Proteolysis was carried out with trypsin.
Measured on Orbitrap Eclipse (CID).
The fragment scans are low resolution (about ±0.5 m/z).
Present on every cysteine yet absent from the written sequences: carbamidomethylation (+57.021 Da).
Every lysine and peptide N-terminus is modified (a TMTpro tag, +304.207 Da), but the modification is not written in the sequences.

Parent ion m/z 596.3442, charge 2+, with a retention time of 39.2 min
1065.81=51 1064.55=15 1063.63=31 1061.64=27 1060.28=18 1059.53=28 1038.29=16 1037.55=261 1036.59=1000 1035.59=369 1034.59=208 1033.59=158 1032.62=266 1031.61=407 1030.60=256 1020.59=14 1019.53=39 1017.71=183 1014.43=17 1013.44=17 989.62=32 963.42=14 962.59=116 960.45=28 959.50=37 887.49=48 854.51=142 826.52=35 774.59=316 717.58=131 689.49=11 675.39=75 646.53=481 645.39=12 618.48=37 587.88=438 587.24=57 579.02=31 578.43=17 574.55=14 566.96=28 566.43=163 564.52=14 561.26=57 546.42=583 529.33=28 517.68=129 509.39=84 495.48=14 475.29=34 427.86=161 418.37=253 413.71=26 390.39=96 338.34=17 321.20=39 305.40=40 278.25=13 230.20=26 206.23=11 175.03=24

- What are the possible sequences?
  IVEAHYR (99%)

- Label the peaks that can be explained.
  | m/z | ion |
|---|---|
| 338.34 | y2 |
| 475.29 | y3 |
| 546.42 | y4 |
| 675.39 | y5 |
| 774.59 | y6 |
| 418.37 | b1 |
| 517.68 | b2 |
| 646.53 | b3 |
| 717.58 | b4 |
| 854.51 | b5 |
| 427.86 | b5(2+) |
| 1017.71 | b6 |
| 509.39 | b6(2+) |
| 321.20 | y2-NH3 |
| 529.33 | y4-NH3 |
| 390.39 | a1 |
| 618.48 | a3 |
| 989.62 | a6 |

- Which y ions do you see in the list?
  y2, y3, y4, y5 and y6.

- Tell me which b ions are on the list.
  b1, b2, b3, b4, b5 and b6.

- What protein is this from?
  Glutamine synthetase (Glul, P15105), residues 175 to 181; the same sequence is also encoded elsewhere (other genes: 2).